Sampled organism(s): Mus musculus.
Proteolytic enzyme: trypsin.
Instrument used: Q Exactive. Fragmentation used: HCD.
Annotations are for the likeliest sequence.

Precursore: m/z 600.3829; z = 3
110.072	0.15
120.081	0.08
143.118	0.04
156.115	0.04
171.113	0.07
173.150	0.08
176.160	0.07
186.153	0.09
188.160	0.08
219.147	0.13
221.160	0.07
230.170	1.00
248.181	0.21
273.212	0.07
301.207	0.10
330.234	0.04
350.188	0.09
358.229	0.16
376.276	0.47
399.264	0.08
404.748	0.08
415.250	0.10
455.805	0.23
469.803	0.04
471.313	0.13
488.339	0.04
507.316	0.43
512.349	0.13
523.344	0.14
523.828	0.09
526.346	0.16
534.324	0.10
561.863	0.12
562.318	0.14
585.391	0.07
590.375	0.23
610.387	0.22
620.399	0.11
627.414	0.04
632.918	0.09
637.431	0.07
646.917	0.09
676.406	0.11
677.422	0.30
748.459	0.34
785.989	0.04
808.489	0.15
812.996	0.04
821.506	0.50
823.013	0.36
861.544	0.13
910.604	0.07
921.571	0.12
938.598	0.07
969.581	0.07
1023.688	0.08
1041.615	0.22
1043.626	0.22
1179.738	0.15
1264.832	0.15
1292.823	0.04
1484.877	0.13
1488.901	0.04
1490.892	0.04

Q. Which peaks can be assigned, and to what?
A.
mz,ion
230.170,intact tag
330.234,a1
358.229,b1
376.276,y1
404.748,b5-NH3++
469.803,b6++
471.313,b2
507.316,y2
526.346,b7++
561.863,b8++
590.375,b9++
610.387,b3-NH3
620.399,y3
627.414,b3
646.917,b10++
677.422,y4
748.459,y5
808.489,b5-NH3
861.544,y6
910.604,a6
921.571,b6-NH3
938.598,b6
1179.738,b9
1264.832,a10
1292.823,b10

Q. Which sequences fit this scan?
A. {"[TMT6plex]-QLRPTLIAGIMK[TMT6plex]": "99%"}

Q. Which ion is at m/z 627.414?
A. At m/z 627.414 the ion is b3, which denotes the first 3 residues (QLR), charge 1+.

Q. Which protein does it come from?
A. Glutathione S-transferase kappa 1 (Gstk1, Q9DCM2), residues 38 to 49.

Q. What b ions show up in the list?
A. b1, b2, b3, b6, b7, b8, b9 and b10.